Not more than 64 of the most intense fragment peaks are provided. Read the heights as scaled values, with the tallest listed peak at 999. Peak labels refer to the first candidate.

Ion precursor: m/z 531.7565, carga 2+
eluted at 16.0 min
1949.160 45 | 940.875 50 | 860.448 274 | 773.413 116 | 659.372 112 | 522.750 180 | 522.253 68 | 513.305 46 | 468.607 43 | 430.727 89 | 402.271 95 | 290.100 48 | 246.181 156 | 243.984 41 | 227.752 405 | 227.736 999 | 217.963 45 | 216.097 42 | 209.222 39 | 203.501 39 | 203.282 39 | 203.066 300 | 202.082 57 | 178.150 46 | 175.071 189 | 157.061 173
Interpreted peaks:
246.181 y2 +VK
402.271 y4 +GV
659.372 y6 +EQ
773.413 y7 +N
860.448 y8 +S
430.727 y8++
203.066 b2 +SD
290.100 b3 +S
513.305 y5-NH3
175.071 a2
522.750 prec-H2O++
202.082 int. SN
Best hit: SDSNEQGVVK
ID confidence: confident
Mods: none; Chemical formula: C42H71N13O19; Calculated monoisotopic mass: 1061.4989 Da; Precursor error: -0.4 ppm; Bond coverage: 5 of 9; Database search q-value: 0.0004; Observed mass: 1061.498 Da; Order taken from the database: S1-D2, E5-Q6, G7-V8, V9-K10

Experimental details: Cleaved with trypsin. Fragmentation technique: HCD.